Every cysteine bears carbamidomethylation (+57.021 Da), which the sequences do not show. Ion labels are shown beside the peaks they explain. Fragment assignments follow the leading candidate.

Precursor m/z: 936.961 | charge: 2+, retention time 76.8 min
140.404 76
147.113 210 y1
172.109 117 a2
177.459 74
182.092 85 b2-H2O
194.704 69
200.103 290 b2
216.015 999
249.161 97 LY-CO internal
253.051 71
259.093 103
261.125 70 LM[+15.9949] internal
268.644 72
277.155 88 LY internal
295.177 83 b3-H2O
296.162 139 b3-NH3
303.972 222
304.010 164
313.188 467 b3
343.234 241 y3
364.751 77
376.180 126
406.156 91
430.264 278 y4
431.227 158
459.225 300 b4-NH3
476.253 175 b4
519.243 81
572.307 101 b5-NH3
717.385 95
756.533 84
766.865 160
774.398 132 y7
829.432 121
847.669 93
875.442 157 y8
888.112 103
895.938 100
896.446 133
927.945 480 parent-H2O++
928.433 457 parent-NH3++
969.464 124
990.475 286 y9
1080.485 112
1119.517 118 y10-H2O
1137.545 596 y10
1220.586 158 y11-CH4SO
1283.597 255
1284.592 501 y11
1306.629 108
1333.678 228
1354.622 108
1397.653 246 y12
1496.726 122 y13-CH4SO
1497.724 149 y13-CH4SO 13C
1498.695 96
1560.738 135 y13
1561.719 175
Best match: QALYLM[+15.9949]FDTSQESPVK - 99%
Chemical formula: C83H129N19O28S | Calculated mass: 1871.8975 Da | Explained intensity: 58% | From protein: Transforming acidic coiled-coil containing protein 2 (TACC2, A0A3Q1N9Q2) | Location: 2483-2498 | Species: Bos taurus | Neutral mass: 1871.907 Da | Order not fixed by the main ion series: Q1-A2, S10-E12, P14-V15

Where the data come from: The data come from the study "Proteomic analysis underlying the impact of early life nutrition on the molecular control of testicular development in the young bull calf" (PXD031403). The analysed material came from Bos taurus. Holstein bull calves were fed a high or moderate plane of nutrition for the first 12 weeks of life. Testes parenchyma proteomes were compared to see how early life nutrition affects testicular development. The sample: material: testes parenchyma. The proteins were cleaved with trypsin. Instrument: Q Exactive (fragmentation by HCD).